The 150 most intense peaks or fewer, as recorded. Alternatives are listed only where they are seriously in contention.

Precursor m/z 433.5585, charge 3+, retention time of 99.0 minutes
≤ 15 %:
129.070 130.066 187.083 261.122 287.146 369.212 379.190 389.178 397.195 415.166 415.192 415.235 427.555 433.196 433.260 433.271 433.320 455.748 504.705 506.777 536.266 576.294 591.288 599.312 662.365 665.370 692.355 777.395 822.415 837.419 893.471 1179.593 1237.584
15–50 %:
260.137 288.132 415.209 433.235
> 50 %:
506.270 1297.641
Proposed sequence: TWTAFRDVFR
Estimated confidence: 90%
PTMs: none
Cleavages seen: 3 of 9
Organism: Fasciola hepatica
Order not fixed by the main ion series: A4-R10
Peak annotations: y8^2 506.27, a2 260.14, b2 288.13, precursor-H2O^3 427.56, y9^2 599.31, y7^2 455.75, y8^2+i 506.78, y6-NH3 822.42, b3 389.18, y7-NH3 893.47, y9-H2O 1179.59

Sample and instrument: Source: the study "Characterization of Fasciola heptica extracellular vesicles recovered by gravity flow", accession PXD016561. The sample was obtained from Fasciola hepatica. The sample: material: extracellular vesicles from excretory-secretory products; time: adult stage, 5 h culture; extract: gravity flow dialysis isolation. Cleavage enzyme: trypsin.